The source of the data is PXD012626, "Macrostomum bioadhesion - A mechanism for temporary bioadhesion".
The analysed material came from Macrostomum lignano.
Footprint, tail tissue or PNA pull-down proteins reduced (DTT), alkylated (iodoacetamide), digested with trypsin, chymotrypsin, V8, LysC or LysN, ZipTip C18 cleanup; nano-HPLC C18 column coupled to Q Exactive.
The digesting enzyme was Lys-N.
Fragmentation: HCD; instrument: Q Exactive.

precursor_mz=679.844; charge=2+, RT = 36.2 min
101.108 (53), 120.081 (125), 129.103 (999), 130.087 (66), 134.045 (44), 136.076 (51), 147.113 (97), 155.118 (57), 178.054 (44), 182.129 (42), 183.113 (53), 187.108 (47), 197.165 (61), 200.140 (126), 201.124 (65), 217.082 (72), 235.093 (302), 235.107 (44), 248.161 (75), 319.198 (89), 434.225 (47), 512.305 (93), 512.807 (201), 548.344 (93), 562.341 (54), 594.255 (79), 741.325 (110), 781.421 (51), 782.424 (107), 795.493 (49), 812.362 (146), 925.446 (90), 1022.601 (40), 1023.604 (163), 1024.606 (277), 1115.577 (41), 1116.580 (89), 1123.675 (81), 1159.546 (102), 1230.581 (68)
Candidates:
- KASFLAFC[Carbamidomethyl]DATK 0.99
Formula: C61H95N15O18S | Calculated mass: 1357.6700 Da | Share of listed intensity explained: 51% | Backbone bonds with an ion: 9 of 11 | Observed mass: 1357.673 Da | Stretches of unproven order: S3-L5
Annotation:
101.108 53 a1
120.081 125 immonium F
129.103 999 y1-H2O
130.087 66 y1-NH3
134.045 44 ?
136.076 51 ?
147.113 97 y1
155.118 57 ?
178.054 44 ?
182.129 42 b2-H2O
183.113 53 b2-NH3
187.108 47 ?
197.165 61 ?
200.140 126 b2
201.124 65 ?
217.082 72 ?
235.093 302 ?
235.107 44 ?
248.161 75 y2
319.198 89 y3
434.225 47 y4
512.305 93 ?
512.807 201 ?
548.344 93 ?
562.341 54 ?
594.255 79 y5
741.325 110 y6
781.421 51 ?
782.424 107 ?
795.493 49 ?
812.362 146 y7
925.446 90 ?
1022.601 40 ?
1023.604 163 ?
1024.606 277 ?
1115.577 41 ?
1116.580 89 ?
1123.675 81 ?
1159.546 102 y10
1230.581 68 y11